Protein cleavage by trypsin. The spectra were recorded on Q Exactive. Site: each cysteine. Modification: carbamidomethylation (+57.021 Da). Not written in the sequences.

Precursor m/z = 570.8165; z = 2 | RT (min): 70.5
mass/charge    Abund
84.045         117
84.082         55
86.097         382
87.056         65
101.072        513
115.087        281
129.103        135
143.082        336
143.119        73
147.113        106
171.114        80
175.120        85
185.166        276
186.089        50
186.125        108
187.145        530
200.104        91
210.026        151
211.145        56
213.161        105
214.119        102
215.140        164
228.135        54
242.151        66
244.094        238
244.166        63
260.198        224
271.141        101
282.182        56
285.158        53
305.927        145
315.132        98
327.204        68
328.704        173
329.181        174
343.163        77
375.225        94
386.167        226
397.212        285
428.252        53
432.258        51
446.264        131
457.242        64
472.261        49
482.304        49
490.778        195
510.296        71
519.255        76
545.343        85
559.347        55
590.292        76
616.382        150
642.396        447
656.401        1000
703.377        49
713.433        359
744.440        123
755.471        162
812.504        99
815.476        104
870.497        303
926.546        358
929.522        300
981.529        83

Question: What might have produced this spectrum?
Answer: AAQDVPLADLK
Estimated confidence: 99%

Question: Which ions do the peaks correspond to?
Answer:
m/z 147.113: y1
m/z 260.198: y2
m/z 375.225: y3
m/z 446.264: y4
m/z 559.347: y5
m/z 656.401: y6
m/z 328.704: y6^2+
m/z 755.471: y7
m/z 870.497: y8
m/z 143.082: b2
m/z 271.141: b3
m/z 386.167: b4
m/z 129.103: y1-H2O
m/z 428.252: y4-H2O
m/z 981.529: y9-NH3
m/z 490.778: y9-H2O^2+
m/z 115.087: a2
m/z 282.182: int PLA
m/z 315.132: int AQD
m/z 343.163: int QDV
m/z 397.212: int PLAD
m/z 510.296: int PLADL
m/z 84.045: Q-NH3 immonium
m/z 84.082: K-NH3 immonium
m/z 86.097: L/I immonium
m/z 101.072: Q immonium
Looks chimeric with: VINAQALVTGR (2+), giving y1 175.120, b2 213.161, b3 327.204, y4 432.258, y5 545.343, y6 616.382, y7 744.440, y8 815.476, y9 929.522